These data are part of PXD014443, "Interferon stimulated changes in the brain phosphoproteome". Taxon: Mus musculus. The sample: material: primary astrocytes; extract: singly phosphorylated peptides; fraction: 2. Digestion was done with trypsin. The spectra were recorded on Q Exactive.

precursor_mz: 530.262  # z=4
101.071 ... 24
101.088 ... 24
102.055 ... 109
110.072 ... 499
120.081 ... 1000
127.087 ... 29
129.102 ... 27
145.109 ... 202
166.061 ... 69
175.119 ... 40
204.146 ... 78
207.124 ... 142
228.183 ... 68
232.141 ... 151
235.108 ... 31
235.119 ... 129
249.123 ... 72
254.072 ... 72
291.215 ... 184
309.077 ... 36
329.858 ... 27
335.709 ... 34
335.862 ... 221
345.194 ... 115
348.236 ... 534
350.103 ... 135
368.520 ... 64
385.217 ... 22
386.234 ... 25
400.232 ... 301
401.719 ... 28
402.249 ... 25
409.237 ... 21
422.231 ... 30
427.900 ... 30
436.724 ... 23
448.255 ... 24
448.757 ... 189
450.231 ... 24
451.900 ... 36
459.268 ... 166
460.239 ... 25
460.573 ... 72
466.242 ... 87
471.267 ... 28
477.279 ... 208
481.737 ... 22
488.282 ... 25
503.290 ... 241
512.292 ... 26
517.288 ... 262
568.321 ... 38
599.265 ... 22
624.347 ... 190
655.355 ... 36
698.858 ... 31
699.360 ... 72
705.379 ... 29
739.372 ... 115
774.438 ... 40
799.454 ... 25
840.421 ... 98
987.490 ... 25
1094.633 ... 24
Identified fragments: y1 +K[+144.1021] (291.215), y2 +G (348.236), y3 +E (477.279), y4 +F (624.347), y5 +D (739.372), y6 +T (840.421), y7 +F (987.490), b1 +[+144.1021]-S (232.141), y3-H2O (459.268), b4-H3PO4^2 (335.709), b5-H3PO4 (799.454), b5-H3PO4^2 (400.232), b6-H3PO4^2 (448.757), b7-H3PO4^2 (517.288), b10-H3PO4^2 (698.858), a1 (204.146), PH-CO internal (207.124), PH internal (235.119), FT internal (249.123), K[+144.1021]E internal (402.249), immonium E (102.055), immonium H (110.072), immonium F (120.081), tag ion (145.109)
Peptide: [+144.1021]-SPS[+79.9663]K[+144.1021]EPHFTDFEGK[+144.1021] (confidence 80%); alternatively [+144.1021]-S[+79.9663]PSK[+144.1021]EPHFTDFEGK[+144.1021] (confidence 15%)
The peaks do not settle the modification site.